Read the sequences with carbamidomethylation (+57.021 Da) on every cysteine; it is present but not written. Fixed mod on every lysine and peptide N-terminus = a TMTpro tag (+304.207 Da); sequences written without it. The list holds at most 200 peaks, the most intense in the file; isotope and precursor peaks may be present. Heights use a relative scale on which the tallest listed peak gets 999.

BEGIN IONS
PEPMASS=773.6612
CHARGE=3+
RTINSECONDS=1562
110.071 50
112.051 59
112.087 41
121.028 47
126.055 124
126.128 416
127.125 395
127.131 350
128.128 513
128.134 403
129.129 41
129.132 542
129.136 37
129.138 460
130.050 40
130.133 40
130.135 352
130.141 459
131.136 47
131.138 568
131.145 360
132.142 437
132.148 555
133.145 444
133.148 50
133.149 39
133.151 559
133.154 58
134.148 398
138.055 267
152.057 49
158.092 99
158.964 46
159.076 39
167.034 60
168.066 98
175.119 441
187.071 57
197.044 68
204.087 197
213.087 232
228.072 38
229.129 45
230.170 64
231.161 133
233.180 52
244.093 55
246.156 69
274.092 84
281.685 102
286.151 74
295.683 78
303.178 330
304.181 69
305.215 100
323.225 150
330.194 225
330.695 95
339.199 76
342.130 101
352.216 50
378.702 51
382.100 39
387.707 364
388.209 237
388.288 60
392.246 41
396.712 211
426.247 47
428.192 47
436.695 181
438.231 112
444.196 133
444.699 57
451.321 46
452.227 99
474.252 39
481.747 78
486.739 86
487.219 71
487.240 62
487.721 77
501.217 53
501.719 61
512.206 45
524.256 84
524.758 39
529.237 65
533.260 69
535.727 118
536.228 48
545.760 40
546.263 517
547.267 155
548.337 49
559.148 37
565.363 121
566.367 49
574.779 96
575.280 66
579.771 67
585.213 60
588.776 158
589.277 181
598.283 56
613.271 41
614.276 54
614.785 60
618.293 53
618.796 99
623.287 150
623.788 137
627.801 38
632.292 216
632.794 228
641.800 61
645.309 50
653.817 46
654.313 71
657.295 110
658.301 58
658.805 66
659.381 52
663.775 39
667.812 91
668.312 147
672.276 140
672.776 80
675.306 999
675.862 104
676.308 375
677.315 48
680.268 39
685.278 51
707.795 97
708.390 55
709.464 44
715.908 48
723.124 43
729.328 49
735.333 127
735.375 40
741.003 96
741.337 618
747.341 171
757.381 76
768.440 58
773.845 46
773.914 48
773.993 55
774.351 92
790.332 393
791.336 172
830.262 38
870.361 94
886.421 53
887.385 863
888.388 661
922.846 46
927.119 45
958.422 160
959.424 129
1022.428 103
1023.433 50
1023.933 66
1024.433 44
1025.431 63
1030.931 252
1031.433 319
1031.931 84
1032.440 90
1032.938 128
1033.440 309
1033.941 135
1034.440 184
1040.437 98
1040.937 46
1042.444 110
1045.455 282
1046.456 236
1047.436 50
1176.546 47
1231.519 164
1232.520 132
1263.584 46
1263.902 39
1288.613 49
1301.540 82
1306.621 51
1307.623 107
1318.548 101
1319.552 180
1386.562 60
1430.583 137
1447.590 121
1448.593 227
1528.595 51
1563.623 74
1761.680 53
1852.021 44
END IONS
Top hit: RES[+79.9663]DESGESAPDEGGEGAR
Certainty: 0.99
PTMs: phosphorylation on S3 | Molecular formula: C81[13C]7H141N26[15N]2O43P | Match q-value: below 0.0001 | Order not fixed by the main ion series: S3-D4, G7-E8, G14-E16
Fragment matches:
mz,ion
112.09,R-17 immonium
126.13,tag reporter
127.13,tag reporter
127.13,tag reporter
128.13,tag reporter
128.13,tag reporter
129.13,tag reporter
129.13,tag reporter
129.14,tag reporter
129.14,tag reporter
130.13,tag reporter
130.14,tag reporter
130.14,tag reporter
131.14,tag reporter
131.14,tag reporter
131.15,tag reporter
132.14,tag reporter
132.15,tag reporter
133.15,tag reporter
133.15,tag reporter
133.15,tag reporter
133.15,tag reporter
133.15,tag reporter
134.15,tag reporter
158.09,y_1-17
159.08,int SA
175.12,y_1
187.07,int GE
213.09,int PD
229.13,y_2-17
231.16,b_1^2+
244.09,int EGG
246.16,y_2
286.15,y_3-17
295.68,b_2^2+
303.18,y_3
304.18,y_3 isotope
305.22,intact tag
330.19,b_3-98^2+
330.70,b_3-98^2+ isotope
342.13,int PDE
387.71,b_4-98^2+
388.21,b_4-98^2+ isotope
436.70,b_4^2+
444.20,y_9^2+
444.70,y_9^2+ isotope
452.23,b_5-98^2+
501.22,b_5^2+
501.72,b_5^2+ isotope
524.26,b_7-98^2+
524.76,b_7-98^2+ isotope
529.24,y_6-17
535.73,b_6-18^2+
536.23,b_6-18^2+ isotope
546.26,y_6
547.27,y_6 isotope
585.21,int PDEGGE
588.78,b_8-98^2+
589.28,b_8-98^2+ isotope
632.29,b_9-98^2+
632.79,b_9-98^2+ isotope
657.30,y_7-18
658.30,y_7-18 isotope
659.38,b_3-98
667.81,b_10-98^2+
668.31,b_10-98^2+ isotope
672.28,b_9-18^2+
672.78,b_9-18^2+ isotope
675.31,y_7
676.31,y_7 isotope
677.32,y_7 2nd isotope
707.80,b_10-18^2+
741.00,p-98^3+
790.33,y_8
791.34,y_8 isotope
870.36,y_9-17
887.39,y_9
888.39,y_9 isotope
958.42,y_10
959.42,y_10 isotope
1045.46,y_11
1046.46,y_11 isotope
1176.55,b_8-98
1231.52,y_13
1232.52,y_13 isotope
1263.58,b_9-98
1318.55,y_14
1447.59,y_15

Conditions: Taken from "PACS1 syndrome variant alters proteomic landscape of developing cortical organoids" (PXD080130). Sampled organism(s): Homo sapiens. The sample: material: cortical organoids. Proteins were subjected to digestion with trypsin. Instrument = Orbitrap Fusion Lumos; fragmentation = HCD.